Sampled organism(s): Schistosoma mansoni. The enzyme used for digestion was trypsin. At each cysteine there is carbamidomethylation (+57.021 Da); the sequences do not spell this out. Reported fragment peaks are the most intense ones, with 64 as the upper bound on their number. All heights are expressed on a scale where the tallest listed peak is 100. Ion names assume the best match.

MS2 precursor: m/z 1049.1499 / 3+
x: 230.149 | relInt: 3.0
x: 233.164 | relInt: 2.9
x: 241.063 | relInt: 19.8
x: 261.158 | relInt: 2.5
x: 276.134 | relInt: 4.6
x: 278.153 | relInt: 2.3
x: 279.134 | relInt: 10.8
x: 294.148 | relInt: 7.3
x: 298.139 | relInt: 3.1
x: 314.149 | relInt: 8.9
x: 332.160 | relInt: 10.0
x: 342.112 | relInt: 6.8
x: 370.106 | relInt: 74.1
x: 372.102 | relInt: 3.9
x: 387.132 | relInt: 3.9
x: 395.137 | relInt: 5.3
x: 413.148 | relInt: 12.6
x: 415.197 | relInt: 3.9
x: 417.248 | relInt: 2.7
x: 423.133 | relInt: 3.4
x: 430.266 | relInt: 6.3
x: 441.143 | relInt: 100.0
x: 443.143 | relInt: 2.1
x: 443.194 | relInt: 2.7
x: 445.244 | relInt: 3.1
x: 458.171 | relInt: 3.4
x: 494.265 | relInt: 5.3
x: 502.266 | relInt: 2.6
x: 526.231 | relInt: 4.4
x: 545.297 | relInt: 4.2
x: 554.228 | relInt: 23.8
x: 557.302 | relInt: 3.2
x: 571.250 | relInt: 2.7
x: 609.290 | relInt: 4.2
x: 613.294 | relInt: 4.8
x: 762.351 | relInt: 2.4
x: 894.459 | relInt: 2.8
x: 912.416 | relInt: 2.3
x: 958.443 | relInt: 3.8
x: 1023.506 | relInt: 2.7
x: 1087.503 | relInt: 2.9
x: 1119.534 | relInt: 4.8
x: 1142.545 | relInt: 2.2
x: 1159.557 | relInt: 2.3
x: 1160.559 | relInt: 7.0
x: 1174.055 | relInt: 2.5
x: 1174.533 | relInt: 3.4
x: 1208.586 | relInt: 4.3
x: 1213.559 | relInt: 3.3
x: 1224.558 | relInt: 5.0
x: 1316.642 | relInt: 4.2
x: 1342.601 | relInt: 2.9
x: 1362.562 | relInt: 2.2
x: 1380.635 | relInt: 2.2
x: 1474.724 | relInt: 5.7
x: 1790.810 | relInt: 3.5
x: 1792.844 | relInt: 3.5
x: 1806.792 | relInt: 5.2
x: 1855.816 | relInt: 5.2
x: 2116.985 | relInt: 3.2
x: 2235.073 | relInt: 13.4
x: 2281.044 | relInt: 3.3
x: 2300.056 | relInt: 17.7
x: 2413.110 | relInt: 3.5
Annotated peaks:
- 294.15: y2
- 494.27: y4
- 609.29: y5
- 958.44: y8
- 1087.50: y9
- 1224.56: y10
- 1380.64: y12
- 1855.82: y17
- 2300.06: y21
- 387.13: b3
- 458.17: b4
- 571.25: b5
- 230.15: y2-CH4SO
- 430.27: y4-CH4SO
- 545.30: y5-CH4SO
- 894.46: y8-CH4SO
- 1160.56: y10-CH4SO
- 1316.64: y12-CH4SO
- 1474.72: y14-CH4SO
Shortlist:
- CPEALFQPSFLGMESAGVHETTFN[+0.9840]SIM[+15.9949]K - probable
Chemical formula: C138H209N33O45S3
Theoretical neutral mass: 3144.4242 Da
Explained intensity: 20%
Bond coverage: 12 of 27
Source protein: Actin-2 (P53471)
Protein positions: 258-285
Protein's organism: Schistosoma mansoni